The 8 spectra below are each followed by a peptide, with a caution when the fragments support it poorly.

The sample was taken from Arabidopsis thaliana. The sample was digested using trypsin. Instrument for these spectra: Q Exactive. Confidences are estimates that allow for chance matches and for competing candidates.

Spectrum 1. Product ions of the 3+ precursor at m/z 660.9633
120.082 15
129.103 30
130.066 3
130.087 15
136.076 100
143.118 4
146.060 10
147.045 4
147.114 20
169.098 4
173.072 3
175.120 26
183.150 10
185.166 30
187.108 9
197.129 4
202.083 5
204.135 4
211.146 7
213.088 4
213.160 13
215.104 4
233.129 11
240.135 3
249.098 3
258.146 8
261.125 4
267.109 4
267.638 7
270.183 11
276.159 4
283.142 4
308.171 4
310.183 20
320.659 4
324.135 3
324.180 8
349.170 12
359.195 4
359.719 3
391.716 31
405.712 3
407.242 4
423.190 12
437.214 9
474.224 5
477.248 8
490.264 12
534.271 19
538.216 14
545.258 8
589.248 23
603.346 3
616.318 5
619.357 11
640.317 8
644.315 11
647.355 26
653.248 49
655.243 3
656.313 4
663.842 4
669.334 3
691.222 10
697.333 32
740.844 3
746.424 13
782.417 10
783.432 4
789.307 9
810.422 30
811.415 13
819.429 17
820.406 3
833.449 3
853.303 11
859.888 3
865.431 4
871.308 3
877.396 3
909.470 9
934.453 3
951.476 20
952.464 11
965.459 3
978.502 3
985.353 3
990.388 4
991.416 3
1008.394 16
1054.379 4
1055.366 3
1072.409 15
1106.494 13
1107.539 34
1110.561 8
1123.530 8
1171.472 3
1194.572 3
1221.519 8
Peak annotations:
- 147.114: y1 +K
- 276.159: y2 +E
- 423.190: y3 +M[+15.9949]
- 538.216: y4 +D
- 653.248: y5 +D
- 871.308: y6 +W[+31.9898]
- 985.353: y7 +N
- 1072.409: y8 +S
- 1171.472: y9 +V
- 261.125: b2 +YP
- 640.317: b5 +IEH
- 320.659: b5++
- 697.333: b6 +G
- 349.170: b6++
- 810.422: b7 +I
- 405.712: b7++
- 909.470: b8 +V
- 1110.561: b10 +SN
- 129.103: y1-H2O
- 130.087: y1-NH3
- 258.146: y2-H2O
- 130.066: y2-NH3++
- 359.195: y3-CH4SO
- 474.224: y4-CH4SO
- 589.248: y5-CH4SO
- 853.303: y6-H2O
- 1008.394: y8-CH4SO
- 1054.379: y8-H2O
- 1055.366: y8-NH3
- 978.502: b9-H2O
- 656.313: b11-NH3++
- 233.129: a2
- 669.334: a6
- 782.417: a7
- 270.183: int GIV
- 308.171: int HGI
- 407.242: int HGIV
- 437.214: int IEHG
- 477.248: int PIEH
- 534.271: int PIEHG
- 647.355: int PIEHGI
- 136.076: Y immonium
Candidate sequences:
1) YPIEHGIVSNW[+31.9898]DDM[+15.9949]EK (0.90)
Stretches of unproven order: Y1-P2, I3-H5

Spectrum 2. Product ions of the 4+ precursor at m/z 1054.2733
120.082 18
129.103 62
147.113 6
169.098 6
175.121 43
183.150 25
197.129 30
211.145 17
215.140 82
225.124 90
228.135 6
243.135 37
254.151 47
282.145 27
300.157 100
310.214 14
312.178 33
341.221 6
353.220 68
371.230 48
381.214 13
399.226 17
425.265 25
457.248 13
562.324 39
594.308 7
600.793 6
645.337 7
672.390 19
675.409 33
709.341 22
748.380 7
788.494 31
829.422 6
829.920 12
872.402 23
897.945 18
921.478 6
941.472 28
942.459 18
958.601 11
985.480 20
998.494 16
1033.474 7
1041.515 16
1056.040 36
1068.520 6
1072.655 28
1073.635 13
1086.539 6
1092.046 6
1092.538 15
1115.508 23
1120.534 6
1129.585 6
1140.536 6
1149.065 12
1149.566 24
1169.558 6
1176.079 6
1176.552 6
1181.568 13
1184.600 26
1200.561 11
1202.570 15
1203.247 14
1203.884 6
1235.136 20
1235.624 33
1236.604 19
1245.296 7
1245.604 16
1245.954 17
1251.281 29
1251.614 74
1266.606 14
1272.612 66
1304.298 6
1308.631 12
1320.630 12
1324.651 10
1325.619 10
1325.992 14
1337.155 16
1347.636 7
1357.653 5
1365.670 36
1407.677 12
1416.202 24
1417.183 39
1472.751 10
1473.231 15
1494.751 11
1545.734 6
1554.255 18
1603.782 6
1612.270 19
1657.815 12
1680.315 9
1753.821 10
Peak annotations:
- 175.121: y1 +R
- 312.178: y2 +H
- 425.265: y3 +I
- 562.324: y4 +H
- 675.409: y5 +L
- 788.494: y6 +L
- 958.601: y8 +GL
- 1072.655: y9 +N
- 672.390: y11++ +RD
- 1494.751: y12 +C[+47.9847]
- 1657.815: y13 +Y
- 829.422: y13++
- 897.945: y14++ +H
- 941.472: y15++ +S
- 1041.515: y17++ +SL
- 1092.046: y18++ +T
- 1149.065: y19++ +N
- 1184.600: y20++ +A
- 1235.136: y21++ +T
- 1308.631: y22++ +F
- 1337.155: y23++ +G
- 1365.670: y24++ +G
- 1416.202: y25++ +T
- 1472.751: y26++ +L
- 1554.255: y27++ +Y
- 1680.315: y29++ +HD
- 1120.534: y29+++
- 1753.821: y30++ +M[+15.9949]
- 1169.558: y30+++
- 1202.570: y31+++ +V
- 1272.612: y33+++ +PI
- 1324.651: y35+++ +GV
- 243.135: b2 +EL
- 300.157: b3 +G
- 399.226: b4 +V
- 1140.536: y19-NH3++
- 1176.079: y20-NH3++
- 1407.677: y25-NH3++
- 1545.734: y27-NH3++
- 225.124: b2-H2O
- 282.145: b3-H2O
- 381.214: b4-H2O
- 215.140: a2
- 371.230: a4
- 183.150: int PI-CO
- 197.129: int VP
- 211.145: int PI
- 254.151: int GVP
- 310.214: int VPI
- 457.248: int PIVM[+15.9949]
- 594.308: int PIVM[+15.9949]H
- 709.341: int PIVM[+15.9949]HD
- 120.082: F immonium
- 829.920: y13++ 13C
- 1092.538: y18++ 13C
- 1149.566: y19++ 13C
Candidate sequences:
1) ELGVPIVM[+15.9949]HDYLTGGFTANTSLSHYC[+47.9847]RDNGLLLHIHR (0.85)
Stretches of unproven order: E1-L2, P5-I6, H9-D10, S21-L22, R27-D28, G30-L31

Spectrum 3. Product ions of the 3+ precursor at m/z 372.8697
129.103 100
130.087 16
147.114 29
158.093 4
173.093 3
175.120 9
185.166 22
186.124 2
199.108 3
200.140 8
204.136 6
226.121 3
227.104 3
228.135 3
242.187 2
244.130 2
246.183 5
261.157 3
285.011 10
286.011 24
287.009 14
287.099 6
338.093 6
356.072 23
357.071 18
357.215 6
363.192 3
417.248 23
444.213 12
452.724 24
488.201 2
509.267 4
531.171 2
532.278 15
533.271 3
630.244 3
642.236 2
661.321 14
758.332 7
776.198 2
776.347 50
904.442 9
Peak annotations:
- 147.114: y1 +K
- 246.183: y2 +V
- 417.248: y4 +GN
- 532.278: y5 +N[+0.9840]
- 661.321: y6 +E
- 776.347: y7 +D
- 904.442: y8 +K
- 452.724: y8++
- 509.267: y9++ +I
- 129.103: y1-H2O
- 130.087: y1-NH3
- 758.332: y7-H2O
- 444.213: y8-NH3++
- 185.166: a2
- 242.187: int IK
- 244.130: int KD
- 287.099: int N[+0.9840]GN
- 357.215: int IKD
- 488.201: int KDEN[+0.9840]
Candidate sequences:
1) VIKDEN[+0.9840]GNVK (0.98)
Stretches of unproven order: G7-N8

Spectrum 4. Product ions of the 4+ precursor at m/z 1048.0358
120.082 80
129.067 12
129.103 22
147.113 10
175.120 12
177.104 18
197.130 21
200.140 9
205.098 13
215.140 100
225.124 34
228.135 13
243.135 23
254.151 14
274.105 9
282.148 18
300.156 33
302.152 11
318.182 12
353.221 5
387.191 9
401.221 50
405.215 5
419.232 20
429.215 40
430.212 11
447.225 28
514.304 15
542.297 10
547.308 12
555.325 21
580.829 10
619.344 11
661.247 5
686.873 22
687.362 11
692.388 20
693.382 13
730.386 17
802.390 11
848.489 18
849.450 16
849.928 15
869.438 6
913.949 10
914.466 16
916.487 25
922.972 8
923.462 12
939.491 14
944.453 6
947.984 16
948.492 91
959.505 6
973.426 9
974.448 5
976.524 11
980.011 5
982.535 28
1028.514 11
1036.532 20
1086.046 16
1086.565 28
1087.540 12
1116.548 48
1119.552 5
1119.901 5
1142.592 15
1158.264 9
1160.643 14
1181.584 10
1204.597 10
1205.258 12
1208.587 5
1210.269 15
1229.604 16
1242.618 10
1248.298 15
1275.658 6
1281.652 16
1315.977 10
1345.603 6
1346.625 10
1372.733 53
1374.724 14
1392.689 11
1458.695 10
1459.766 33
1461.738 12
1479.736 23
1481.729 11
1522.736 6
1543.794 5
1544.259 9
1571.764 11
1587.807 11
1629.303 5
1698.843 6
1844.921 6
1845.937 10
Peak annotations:
- 147.113: y1 +K
- 555.325: y5
- 692.388: y6 +H
- 848.489: y8 +GV
- 976.524: y9 +Q
- 1160.643: y11 +IA
- 580.829: y11++
- 1275.658: y12 +D
- 1372.733: y13 +P
- 686.873: y13++
- 1459.766: y14 +S
- 730.386: y14++
- 1587.807: y15 +Q
- 1844.921: y17 +EQ
- 922.972: y17++
- 1036.532: y19++ +NI
- 1086.046: y20++ +V
- 1142.592: y21++ +L
- 1544.259: y28++
- 1629.303: y30++ +GL
- 1086.565: y30+++
- 1119.552: y31+++ +V
- 1181.584: y33+++ +AD
- 1248.298: y35+++ +IS
- 243.135: b2 +EI
- 300.156: b3 +G
- 447.225: b4 +F
- 1116.548: b21++
- 1571.764: b29++
- 129.103: y1-H2O
- 959.505: y9-NH3
- 1698.843: y16-NH3
- 849.450: y16-H2O++
- 849.928: y16-NH3++
- 913.949: y17-H2O++
- 225.124: b2-H2O
- 282.148: b3-H2O
- 429.215: b4-H2O
- 542.297: b5-H2O
- 914.466: b9-H2O
- 944.453: b18-H2O++
- 215.140: a2
- 419.232: a4
- 177.104: int GF-CO
- 200.140: int NI-CO
- 205.098: int GF
- 228.135: int NI
- 274.105: int SAD
- 318.182: int IGF
- 405.215: int GFIS
- 120.082: F immonium
- 1845.937: y17 13C
Candidate sequences:
1) EIGFISADVGLDADKC[+57.0215]N[+0.9840]VLVNIEQQSPDIAQGVHGHLTK (0.55)
2) EIGFISADVGLDADKC[+57.0215]NVLVNIEQQSPDIAQGVHGHLTK at M+1 (0.35)
The 1 Da shift has two readings: isotope or deamidation.

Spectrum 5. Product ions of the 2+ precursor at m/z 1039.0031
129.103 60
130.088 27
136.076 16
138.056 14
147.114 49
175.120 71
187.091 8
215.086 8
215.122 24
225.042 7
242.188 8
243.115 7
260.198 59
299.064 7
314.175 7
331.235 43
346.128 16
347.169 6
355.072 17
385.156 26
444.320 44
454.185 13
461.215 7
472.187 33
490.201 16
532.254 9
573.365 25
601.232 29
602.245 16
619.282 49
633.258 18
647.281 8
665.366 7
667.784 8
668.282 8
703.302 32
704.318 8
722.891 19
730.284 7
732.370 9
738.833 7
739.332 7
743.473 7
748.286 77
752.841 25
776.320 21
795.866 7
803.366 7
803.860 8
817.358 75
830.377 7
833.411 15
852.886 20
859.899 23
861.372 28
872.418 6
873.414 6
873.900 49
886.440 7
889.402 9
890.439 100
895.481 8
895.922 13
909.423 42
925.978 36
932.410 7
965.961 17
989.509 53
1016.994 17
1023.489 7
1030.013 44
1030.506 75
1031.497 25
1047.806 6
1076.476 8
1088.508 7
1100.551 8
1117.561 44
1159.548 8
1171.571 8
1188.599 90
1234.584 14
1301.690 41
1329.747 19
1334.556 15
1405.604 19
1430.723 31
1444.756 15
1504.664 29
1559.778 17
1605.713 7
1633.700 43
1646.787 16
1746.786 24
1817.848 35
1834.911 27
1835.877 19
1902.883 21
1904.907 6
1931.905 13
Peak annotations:
- 175.120: y1 +R
- 347.169: y3 +GD
- 461.215: y4 +N
- 532.254: y5 +A
- 619.282: y6 +S
- 732.370: y7 +I
- 833.411: y8 +T
- 890.439: y9 +G
- 989.509: y10 +V
- 1117.561: y11 +Q
- 1188.599: y12 +A
- 1301.690: y13 +I
- 1430.723: y14 +E
- 1559.778: y15 +E
- 1646.787: y16 +S
- 647.281: b6
- 776.320: b7 +E
- 889.402: b8 +I
- 1088.508: b10 +AQ
- 1902.883: b19
- 872.418: y9-H2O
- 873.414: y9-NH3
- 1100.551: y11-NH3
- 1171.571: y12-NH3
- 243.115: b2-H2O
- 1030.013: precursor-H2O++
- 1030.506: precursor-NH3++
- 314.175: int EIA
- 346.128: int SEE
Candidate sequences:
1) M[+15.9949]IS[-18.0106]TSEEIAQVGTISANGDR (0.40)
2) M[+15.9949]IST[-18.0106]SEEIAQVGTISANGDR (0.35)
3) M[+15.9949]ISTS[-18.0106]EEIAQVGTISANGDR (0.10)
The site of the modification is ambiguous.

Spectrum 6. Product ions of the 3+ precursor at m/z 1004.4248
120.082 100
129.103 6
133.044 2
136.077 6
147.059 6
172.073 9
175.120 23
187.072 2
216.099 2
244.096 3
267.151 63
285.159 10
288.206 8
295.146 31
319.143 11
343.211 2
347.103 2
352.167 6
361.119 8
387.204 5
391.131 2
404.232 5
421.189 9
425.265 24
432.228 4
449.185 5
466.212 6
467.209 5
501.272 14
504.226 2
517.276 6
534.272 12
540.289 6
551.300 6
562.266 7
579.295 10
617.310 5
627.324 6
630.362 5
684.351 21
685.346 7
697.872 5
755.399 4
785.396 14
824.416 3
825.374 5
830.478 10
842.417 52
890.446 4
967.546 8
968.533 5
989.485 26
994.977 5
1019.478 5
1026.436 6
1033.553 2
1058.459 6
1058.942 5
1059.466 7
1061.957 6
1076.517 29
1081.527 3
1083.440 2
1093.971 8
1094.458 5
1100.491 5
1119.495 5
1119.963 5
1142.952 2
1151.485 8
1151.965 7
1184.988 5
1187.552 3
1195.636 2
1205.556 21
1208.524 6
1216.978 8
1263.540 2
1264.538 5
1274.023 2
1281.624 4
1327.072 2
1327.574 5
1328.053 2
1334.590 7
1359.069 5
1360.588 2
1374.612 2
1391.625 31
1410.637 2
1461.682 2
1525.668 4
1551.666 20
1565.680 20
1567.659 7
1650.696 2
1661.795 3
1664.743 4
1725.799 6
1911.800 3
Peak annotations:
- 175.120: y1 +R
- 288.206: y2 +I
- 425.265: y3 +H
- 540.289: y4 +D
- 627.324: y5 +S
- 684.351: y6 +G
- 785.396: y7 +T
- 842.417: y8 +G
- 989.485: y9 +F
- 1076.517: y10 +S
- 1205.556: y11 +E
- 1334.590: y12 +E
- 1391.625: y13 +G
- 1551.666: y14 +C[+57.0215]
- 1911.800: y17 +C[+71.0371]SV
- 1093.971: y20++ +AGM[+15.9949]
- 1151.485: y21++ +D
- 1216.978: y22++ +M
- 1359.069: y25++ +GNL
- 295.146: b2 +FF
- 352.167: b3 +G
- 466.212: b4 +N
- 579.295: b5 +L
- 825.374: b7 +MD
- 824.416: y8-H2O
- 1187.552: y11-H2O
- 1374.612: y13-NH3
- 1061.957: y20-CH4SO++
- 1142.952: y21-NH3++
- 1184.988: y22-CH4SO++
- 1264.538: y23-H2O++
- 1327.072: y25-CH4SO++
- 449.185: b4-NH3
- 562.266: b5-NH3
- 1083.440: b10-NH3
- 267.151: a2
- 551.300: a5
- 172.073: int GN
- 187.072: int DA
- 216.099: int GTG
- 244.096: int DAG
- 285.159: int GNL
- 319.143: int FGN
- 347.103: int C[+57.0215]GE
- 391.131: int DAGM[+15.9949]
- 432.228: int FGNL
- 120.082: F immonium
- 133.044: C(cam) immonium
- 1327.574: y25-CH4SO++ 13C
Candidate sequences:
1) FFGNLMDAGM[+15.9949]C[+71.0371]SVC[+57.0215]GEESFGTGSDHIR (0.70)

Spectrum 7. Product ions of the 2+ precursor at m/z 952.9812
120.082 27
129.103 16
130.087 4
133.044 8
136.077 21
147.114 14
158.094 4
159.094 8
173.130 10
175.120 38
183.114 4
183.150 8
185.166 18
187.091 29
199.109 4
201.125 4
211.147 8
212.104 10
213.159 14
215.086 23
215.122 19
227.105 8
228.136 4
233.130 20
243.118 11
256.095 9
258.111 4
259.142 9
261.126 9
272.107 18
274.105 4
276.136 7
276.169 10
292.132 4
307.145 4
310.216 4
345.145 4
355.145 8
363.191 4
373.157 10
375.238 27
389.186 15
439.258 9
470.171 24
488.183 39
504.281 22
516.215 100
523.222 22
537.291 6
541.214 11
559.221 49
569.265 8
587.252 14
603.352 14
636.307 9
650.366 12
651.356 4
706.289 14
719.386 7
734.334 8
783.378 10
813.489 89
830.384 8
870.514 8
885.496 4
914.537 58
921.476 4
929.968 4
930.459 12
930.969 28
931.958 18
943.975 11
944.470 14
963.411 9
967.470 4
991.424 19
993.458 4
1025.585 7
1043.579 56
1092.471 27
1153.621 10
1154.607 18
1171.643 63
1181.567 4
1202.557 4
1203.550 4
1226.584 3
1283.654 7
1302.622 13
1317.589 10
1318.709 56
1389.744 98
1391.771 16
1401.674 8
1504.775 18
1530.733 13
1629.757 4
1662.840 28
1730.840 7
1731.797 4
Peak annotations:
- 175.120: y1 +R
- 276.169: y2 +T
- 375.238: y3 +V
- 504.281: y4 +E
- 603.352: y5 +V
- 813.489: y7 +PI
- 914.537: y8 +T
- 1043.579: y9 +E
- 1171.643: y10 +Q
- 1318.709: y11 +F
- 1389.744: y12 +A
- 1504.775: y13 +D
- 261.126: b2 +M[+15.9949]I
- 516.215: b5 +GT[-18.0106]D
- 587.252: b6 +A
- 991.424: b9 +FQE
- 1092.471: b10 +T
- 1302.622: b12 +PI
- 1401.674: b13 +V
- 1530.733: b14 +E
- 1730.840: b16 +VT
- 158.094: y1-NH3
- 259.142: y2-NH3
- 1153.621: y10-H2O
- 1154.607: y10-NH3
- 243.118: b2-H2O
- 233.130: a2
- 943.975: precursor-H2O++
- 944.470: precursor-NH3++
- 173.130: int VT-CO
- 183.114: int VT-H2O
- 183.150: int PI-CO
- 185.166: int IV-CO
- 199.109: int TP
- 201.125: int VT
- 211.147: int PI
- 213.159: int IV
- 256.095: int GT[-18.0106]D
- 258.111: int QE
- 276.136: int FQ
- 310.216: int PIV
- 439.258: int PIVE
- 120.082: F immonium
Candidate sequences:
1) M[+15.9949]IGT[-18.0106]DAFQETPIVEVTR (0.75)

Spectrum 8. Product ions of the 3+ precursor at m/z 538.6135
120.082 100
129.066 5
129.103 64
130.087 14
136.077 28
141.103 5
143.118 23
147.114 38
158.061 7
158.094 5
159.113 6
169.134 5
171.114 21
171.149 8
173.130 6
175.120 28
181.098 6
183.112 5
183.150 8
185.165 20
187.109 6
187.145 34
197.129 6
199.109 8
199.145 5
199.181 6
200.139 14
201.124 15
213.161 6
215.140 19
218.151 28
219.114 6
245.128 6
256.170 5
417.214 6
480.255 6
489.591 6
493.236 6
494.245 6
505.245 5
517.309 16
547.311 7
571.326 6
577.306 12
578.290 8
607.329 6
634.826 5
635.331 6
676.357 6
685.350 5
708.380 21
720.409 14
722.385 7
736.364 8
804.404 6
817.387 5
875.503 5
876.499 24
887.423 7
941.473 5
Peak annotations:
- 147.114: y1 +K
- 218.151: y2 +A
- 547.311: y5 +SLE
- 676.357: y6 +E
- 804.404: y7 +Q
- 941.473: y8 +H
- 578.290: y10++ +VS[+27.9949]
- 634.826: y11++ +L
- 685.350: y12++ +T
- 489.591: y13+++ +P
- 245.128: b2 +FP
- 129.103: y1-H2O
- 130.087: y1-NH3
- 200.139: y2-H2O
- 201.124: y2-NH3
- 120.082: F immonium
- 635.331: y11++ 13C
Candidate sequences:
1) FPTLVS[+27.9949]HQESLEAK (0.85)
Stretches of unproven order: V5-S6, S10-E12